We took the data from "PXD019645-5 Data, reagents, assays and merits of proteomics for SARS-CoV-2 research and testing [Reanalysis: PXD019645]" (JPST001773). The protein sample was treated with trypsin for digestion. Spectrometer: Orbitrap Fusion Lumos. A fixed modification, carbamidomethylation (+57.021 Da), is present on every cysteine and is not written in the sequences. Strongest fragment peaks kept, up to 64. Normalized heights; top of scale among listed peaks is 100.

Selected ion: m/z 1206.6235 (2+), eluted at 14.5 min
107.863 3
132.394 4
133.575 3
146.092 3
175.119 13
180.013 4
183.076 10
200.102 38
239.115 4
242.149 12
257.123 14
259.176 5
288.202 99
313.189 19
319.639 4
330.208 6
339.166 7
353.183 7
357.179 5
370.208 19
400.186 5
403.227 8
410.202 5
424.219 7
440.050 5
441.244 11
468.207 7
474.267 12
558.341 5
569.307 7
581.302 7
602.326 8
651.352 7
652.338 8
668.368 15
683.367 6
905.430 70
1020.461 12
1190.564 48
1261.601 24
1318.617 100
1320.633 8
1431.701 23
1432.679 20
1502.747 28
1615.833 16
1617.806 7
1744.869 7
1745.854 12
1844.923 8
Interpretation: AQLQQVELALGAGLDSSEQADLR (confident)
Theoretical neutral mass: 2411.2292 Da; Precursor mass error: +1.3 ppm; Bonds covered: 18 of 22; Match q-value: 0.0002; Precursor neutral mass: 2411.232 Da
Ion assignments: y1 175.119, b2-17 183.076, b2 200.102, int. QL 242.149, int. QQ 257.123, y2 288.202, b3 313.189, int. QVE-18 339.166, int. QVE 357.179, int. QLQ 370.208, y3 403.227, b4-17 424.219, b4 441.244, y4 474.267, b5 569.307, y5 602.326, b6-17 651.352, b6 668.368, y8 905.430, y9 1020.461, y11 1190.564, y12 1261.601, y13 1318.617, y14 1431.701, y15 1502.747, y16 1615.833, y17 1744.869